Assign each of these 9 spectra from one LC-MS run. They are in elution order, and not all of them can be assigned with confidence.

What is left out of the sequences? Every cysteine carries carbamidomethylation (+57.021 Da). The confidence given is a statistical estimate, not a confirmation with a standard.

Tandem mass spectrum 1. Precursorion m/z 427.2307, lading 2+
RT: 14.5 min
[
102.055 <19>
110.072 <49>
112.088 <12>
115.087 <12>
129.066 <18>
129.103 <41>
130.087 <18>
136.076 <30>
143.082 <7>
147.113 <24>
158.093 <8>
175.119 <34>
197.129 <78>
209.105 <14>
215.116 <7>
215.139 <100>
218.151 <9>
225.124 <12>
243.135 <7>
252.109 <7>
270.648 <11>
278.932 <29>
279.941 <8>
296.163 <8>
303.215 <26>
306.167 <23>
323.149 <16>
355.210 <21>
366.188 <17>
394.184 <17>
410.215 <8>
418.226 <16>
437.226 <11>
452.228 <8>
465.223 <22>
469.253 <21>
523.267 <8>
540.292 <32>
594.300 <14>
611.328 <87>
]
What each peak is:
147.113  y1 +K
218.151  y2 +A
355.210  y3 +H
469.253  y4 +N
540.292  y5 +A
270.648  y5²⁺
611.328  y6 +A
306.167  y6²⁺
243.135  b2 +EI
129.103  y1-H2O
130.087  y1-NH3
452.228  y4-NH3
523.267  y5-NH3
594.300  y6-NH3
225.124  b2-H2O
296.163  b3-H2O
102.055  a1
215.139  a2
418.226  p-H2O²⁺
115.087  int(AA-CO)
143.082  int(AA)
209.105  int(HA)
252.109  int(NH)
323.149  int(ANH)
394.184  int(AANH)
110.072  Imm-H
Likeliest peptide: EIAANHAK, fairly high
PTMs: none
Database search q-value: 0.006
From protein: Alanine--glyoxylate aminotransferase 2, mitochondrial (A0A8R1WNA8)

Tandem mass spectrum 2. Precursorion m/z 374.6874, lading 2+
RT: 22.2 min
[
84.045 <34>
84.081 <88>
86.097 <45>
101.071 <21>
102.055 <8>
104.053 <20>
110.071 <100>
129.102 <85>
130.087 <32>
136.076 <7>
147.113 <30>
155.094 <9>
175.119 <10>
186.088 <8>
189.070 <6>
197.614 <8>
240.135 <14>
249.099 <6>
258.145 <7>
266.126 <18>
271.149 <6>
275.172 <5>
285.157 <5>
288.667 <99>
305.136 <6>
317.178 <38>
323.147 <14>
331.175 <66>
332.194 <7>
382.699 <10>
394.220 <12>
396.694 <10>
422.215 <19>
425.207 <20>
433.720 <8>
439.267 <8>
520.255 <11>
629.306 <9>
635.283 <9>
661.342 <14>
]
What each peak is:
147.113  y1 +K
275.172  y3 +AG
635.283  y6 +NDM
129.102  y1-H2O
130.087  y1-NH3
258.145  y3-NH3
84.081  Imm-K-NH3
86.097  Imm-L/I
104.053  Imm-M
Likeliest peptide: INDMAGK, low

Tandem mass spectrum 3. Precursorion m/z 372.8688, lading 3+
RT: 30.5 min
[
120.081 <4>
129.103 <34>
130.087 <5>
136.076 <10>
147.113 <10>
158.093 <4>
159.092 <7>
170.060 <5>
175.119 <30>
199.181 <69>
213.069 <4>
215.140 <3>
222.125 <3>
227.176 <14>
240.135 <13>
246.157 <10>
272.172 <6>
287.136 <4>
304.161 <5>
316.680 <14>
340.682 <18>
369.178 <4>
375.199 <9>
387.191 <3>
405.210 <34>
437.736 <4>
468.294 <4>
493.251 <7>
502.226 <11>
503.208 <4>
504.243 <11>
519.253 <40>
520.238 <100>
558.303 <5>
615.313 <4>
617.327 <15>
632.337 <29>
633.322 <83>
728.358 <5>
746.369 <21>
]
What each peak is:
175.119  y1 +R
246.157  y2 +A
375.199  y3 +E
504.243  y4 +E
617.327  y5 +L
746.369  y6 +E
437.736  y7²⁺ +K
158.093  y1-NH3
728.358  y6-H2O
493.251  y8-H2O²⁺
215.140  a2
Likeliest peptide: IEKELEEAR, high
PTMs: none
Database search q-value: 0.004

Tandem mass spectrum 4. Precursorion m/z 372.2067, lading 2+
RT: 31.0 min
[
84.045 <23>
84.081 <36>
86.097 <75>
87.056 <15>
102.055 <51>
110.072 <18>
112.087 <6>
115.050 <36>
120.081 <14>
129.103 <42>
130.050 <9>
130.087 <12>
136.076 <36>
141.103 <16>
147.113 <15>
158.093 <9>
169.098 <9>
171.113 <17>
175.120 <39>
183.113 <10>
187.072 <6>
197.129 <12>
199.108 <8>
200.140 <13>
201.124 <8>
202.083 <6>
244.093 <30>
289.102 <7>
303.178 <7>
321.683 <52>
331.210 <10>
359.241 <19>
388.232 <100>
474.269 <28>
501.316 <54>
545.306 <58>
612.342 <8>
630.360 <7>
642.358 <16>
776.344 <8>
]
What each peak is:
175.120  y1 +R
359.241  y3 +LA
474.269  y4 +D
545.306  y5 +A
642.358  y6 +P
321.683  y6²⁺
199.108  b2 +TP
158.093  y1-NH3
171.113  a2
86.097  Imm-L/I
112.087  Imm-R-NH3
Likeliest peptide: TPADLAR, fairly high
PTMs: none
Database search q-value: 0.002

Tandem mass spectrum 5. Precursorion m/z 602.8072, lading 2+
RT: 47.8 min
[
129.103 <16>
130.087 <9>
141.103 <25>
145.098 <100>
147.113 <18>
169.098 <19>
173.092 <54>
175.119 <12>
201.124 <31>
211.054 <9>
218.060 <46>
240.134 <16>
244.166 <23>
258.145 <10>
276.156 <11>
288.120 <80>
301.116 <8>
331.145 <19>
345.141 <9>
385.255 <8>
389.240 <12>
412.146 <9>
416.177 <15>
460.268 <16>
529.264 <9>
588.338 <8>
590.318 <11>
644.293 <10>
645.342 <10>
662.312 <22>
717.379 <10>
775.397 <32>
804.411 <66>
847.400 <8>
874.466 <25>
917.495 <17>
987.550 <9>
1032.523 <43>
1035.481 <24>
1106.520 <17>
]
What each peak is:
147.113  y1 +K
662.312  y7
775.397  y8 +L
874.466  y9 +V
987.550  y10 +I
218.060  b2 +GC
331.145  b3 +I
129.103  y1-H2O
130.087  y1-NH3
258.145  y2-NH3
301.116  int(DGAG)
Likeliest peptide: GCIVLSDGAGQK, fairly high
PTMs: only the fixed ones
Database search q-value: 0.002

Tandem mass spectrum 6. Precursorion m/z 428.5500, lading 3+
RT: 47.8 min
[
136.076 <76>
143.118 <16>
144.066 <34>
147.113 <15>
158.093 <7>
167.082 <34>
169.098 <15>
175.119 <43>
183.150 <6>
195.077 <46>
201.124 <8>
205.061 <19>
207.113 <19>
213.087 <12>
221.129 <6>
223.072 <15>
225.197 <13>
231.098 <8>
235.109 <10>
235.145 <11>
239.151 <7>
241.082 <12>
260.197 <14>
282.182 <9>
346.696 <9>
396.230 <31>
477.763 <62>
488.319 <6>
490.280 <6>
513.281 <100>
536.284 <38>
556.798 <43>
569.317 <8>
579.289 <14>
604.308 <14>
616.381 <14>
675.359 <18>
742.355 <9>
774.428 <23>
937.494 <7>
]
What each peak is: no assignments
Likeliest peptide: none found

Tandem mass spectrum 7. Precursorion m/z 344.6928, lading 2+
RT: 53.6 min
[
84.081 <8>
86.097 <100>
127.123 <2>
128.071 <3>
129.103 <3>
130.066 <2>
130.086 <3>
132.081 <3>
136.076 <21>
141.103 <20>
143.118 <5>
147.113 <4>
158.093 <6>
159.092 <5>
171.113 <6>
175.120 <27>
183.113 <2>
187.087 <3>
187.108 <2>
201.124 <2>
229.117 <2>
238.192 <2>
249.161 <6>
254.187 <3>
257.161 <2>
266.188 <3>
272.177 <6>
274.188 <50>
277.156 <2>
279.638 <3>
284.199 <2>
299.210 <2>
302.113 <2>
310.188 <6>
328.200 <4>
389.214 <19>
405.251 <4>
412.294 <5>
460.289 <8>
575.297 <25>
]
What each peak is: no assignments
Likeliest peptide: not identified

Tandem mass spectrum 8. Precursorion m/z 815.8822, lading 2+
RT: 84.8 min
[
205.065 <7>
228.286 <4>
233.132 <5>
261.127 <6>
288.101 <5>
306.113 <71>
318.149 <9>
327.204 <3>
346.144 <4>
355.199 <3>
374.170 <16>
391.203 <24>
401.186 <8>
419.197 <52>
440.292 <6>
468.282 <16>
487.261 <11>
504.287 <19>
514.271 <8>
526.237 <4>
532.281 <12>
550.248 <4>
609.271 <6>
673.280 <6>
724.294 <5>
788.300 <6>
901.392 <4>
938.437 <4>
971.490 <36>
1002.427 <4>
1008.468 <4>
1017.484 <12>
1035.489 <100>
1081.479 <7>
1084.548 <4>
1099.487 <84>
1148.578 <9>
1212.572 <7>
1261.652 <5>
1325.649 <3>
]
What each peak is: no assignments
Likeliest peptide: not identified

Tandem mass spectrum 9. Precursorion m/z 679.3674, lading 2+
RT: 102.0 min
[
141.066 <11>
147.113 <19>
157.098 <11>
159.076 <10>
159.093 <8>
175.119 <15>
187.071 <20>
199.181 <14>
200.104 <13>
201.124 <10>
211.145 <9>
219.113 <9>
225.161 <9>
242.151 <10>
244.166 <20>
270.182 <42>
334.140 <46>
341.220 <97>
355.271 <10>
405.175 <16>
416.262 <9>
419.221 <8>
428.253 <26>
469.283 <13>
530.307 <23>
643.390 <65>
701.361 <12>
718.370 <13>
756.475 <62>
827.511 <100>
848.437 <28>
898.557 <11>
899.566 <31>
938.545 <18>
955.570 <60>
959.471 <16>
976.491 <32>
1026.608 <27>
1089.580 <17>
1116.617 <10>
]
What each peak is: no assignments
Likeliest peptide: unidentified
Part of the spectrum fits: VGLIQFCISPPK (2+), giving y1 147.113, b2 157.098, y2 244.166, b3 270.182, y3 341.220, y4 428.253, y6 701.361, y7 848.437, y8 976.491, y9 1089.580

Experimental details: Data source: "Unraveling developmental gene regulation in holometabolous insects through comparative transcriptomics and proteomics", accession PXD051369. In terms of species, the sample is from Bombyx mori. Protease: trypsin. Measured on Orbitrap Exploris 480 (HCD).